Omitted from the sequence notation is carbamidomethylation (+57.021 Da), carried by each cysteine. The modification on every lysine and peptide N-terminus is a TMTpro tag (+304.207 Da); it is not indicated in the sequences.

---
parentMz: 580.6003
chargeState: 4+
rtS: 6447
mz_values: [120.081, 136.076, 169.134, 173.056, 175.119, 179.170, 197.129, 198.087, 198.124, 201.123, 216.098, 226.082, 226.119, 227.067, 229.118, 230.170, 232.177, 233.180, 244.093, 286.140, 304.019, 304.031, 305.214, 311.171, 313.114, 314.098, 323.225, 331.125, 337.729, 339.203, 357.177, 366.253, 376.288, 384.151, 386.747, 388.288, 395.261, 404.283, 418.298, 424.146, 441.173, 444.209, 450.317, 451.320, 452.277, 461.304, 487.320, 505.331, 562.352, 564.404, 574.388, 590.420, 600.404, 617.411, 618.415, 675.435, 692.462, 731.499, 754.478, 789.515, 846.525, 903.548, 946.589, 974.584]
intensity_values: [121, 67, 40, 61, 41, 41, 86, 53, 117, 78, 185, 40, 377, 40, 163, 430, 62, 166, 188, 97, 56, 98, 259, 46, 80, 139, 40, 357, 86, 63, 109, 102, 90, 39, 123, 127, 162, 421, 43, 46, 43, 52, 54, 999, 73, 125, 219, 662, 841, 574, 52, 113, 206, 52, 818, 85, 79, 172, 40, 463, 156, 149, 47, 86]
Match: VTILN(+0.98)GASQDLIPQLK, confident
PTMs: deamidation on N5; Elemental formula: C92[13C]14H181N21[15N]4O31; Calculated mass: 2318.3706 Da; Bonds covered: 11 of 15; Protein match: Catechol O-methyltransferase (Comt, P22734); Position in protein: 155-170; Protein's organism: Rattus norvegicus; Measured neutral mass: 2318.372 Da; Residues the ladder does not order: S8-I12
Assignments: 173.056 (internal N(+0.98)G), 198.087 (internal SQ-H2O), 198.124 (internal PQ-CO), 201.123 (internal LN(+0.98)-CO), 216.098 (internal SQ), 226.119 (internal PQ), 229.118 (internal LN(+0.98)), 244.093 (internal QD), 286.140 (internal LN(+0.98)G), 305.214 (tag ion), 313.114 (internal SQD-H2O), 331.125 (internal SQD), 339.203 (internal IPQ), 357.177 (internal QDL), 376.288 (a(1)+), 386.747 (y(4)-NH3++), 395.261 (y(4)++), 404.283 (b(1)+), 444.209 (internal SQDL), 451.320 (y(1)+), 487.320 (b(2)-H2O+), 505.331 (b(2)+), 564.404 (y(2)+), 590.420 (a(3)+), 600.404 (b(3)-H2O+), 618.415 (b(3)+), 675.435 (y(3)-NH3+), 692.462 (y(3)+), 731.499 (b(4)+), 789.515 (y(4)+), 846.525 (b(5)+), 903.548 (b(6)+), 946.589 (a(7)+), 974.584 (b(7)+)

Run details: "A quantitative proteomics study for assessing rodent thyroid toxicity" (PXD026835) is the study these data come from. The sample is from Rattus norvegicus. Sample details: strain: Wistar (RjHan:WI), male; material: liver; fraction: 2. Enzymatic digestion was performed using trypsin. Tandem mass spectra were obtained on Q Exactive HF by means of HCD fragmentation.